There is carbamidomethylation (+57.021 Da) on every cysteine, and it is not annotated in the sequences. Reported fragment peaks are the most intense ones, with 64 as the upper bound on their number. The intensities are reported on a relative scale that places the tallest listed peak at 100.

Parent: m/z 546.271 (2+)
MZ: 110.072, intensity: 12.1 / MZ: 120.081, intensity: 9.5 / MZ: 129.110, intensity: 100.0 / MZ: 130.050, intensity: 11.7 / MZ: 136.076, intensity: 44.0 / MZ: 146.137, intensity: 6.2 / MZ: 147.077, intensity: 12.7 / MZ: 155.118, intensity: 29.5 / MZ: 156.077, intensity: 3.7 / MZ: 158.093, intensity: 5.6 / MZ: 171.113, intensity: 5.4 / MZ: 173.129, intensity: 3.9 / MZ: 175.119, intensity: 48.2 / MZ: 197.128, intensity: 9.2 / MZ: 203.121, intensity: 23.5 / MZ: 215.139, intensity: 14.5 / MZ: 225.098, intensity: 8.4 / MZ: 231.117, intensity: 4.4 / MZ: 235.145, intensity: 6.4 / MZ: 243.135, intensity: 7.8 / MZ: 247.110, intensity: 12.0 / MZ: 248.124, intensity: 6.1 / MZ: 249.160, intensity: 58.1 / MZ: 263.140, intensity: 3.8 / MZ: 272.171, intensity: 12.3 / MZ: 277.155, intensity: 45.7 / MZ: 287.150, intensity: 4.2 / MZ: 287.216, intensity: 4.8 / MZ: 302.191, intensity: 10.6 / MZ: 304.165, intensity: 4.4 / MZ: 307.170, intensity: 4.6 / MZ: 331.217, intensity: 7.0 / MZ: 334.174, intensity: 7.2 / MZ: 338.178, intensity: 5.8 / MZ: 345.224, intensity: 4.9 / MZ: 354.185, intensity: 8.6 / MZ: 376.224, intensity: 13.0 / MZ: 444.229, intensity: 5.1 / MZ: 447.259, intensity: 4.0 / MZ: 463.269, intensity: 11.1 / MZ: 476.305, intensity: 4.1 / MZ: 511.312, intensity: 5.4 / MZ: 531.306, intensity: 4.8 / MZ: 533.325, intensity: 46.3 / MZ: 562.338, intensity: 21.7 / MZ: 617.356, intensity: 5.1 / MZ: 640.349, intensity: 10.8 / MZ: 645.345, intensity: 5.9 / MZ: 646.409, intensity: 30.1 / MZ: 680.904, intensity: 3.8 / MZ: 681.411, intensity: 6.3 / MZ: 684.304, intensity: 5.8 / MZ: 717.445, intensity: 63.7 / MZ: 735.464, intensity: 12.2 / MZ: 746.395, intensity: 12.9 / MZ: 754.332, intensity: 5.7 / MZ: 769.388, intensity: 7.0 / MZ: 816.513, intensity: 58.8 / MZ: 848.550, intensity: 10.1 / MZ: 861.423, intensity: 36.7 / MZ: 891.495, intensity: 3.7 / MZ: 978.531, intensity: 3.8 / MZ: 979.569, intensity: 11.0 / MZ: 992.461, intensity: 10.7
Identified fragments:
175.119: y1 +R
345.224: y3 +VA
531.306: y4 +W
645.345: y5 +N
746.395: y6 +T
861.423: y7 +D
992.461: y8 +M
231.117: b2 +VM
158.093: y1-NH3
203.121: a2
Sequence: VMDTNWVAR, very strong, 99%
Mods: none
Backbone bonds with an ion: 7 of 8
Protein: Rho GTPase-activating protein 44 (ARHGAP44, Q17R89)
Protein positions: 519-527
Taxon: Homo sapiens
Measured neutral mass: 1090.527 Da
Order not fixed by the main ion series: V7-A8

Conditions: The sample is from Homo sapiens. The sample: material: brain tissue, entorhinal cortex; clinical group: Alzheimer's disease (Braak stage III-IV); extract: NAS-d3 chemical acetylation, unenriched peptides (global proteome and acetylome). Enzyme used for proteolysis: trypsin. Setup: Q Exactive HF, HCD.